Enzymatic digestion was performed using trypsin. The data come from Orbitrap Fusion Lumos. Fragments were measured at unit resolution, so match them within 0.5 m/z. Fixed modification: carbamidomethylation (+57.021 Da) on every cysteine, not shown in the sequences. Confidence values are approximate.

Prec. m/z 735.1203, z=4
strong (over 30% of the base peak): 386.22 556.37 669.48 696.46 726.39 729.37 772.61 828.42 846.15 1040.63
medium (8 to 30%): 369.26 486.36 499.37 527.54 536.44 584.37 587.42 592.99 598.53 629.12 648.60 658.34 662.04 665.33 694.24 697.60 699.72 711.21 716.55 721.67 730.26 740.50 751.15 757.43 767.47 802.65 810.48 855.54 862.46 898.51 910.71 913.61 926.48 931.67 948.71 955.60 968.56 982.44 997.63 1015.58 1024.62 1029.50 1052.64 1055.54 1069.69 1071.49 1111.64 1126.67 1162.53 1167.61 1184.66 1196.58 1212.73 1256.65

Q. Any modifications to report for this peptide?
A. None.

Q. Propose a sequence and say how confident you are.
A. LAADDATAVPAEAVVEMATAGGADALGLPGGR
Conf.: very high, 99%
Competing matches: -

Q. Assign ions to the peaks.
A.
m/z 556.37: y6
m/z 828.42: b9
m/z 386.22: y4
m/z 669.48: y7
m/z 1040.63: y12
m/z 729.37: b8
m/z 772.61: y17^2+
m/z 810.48: b9-H2O
m/z 1055.54: y23^2+
m/z 855.54: y9
m/z 926.48: y10
m/z 1196.58: b13
m/z 499.37: y5
m/z 1111.64: y13
m/z 997.63: b22-H2O^2+
m/z 740.50: y8
m/z 658.34: b7
m/z 1212.73: y14
m/z 369.26: y4-NH3
m/z 486.36: b5
m/z 968.56: a11
m/z 730.26: b8 isotope

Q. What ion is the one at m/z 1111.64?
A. What appears at m/z 1111.64 is y13, namely the last 13 residues (AGGADALGLPGGR), charge 1+.

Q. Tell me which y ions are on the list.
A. y4, y5, y6, y7, y8, y9, y10, y12, y13, y14, y17 and y23.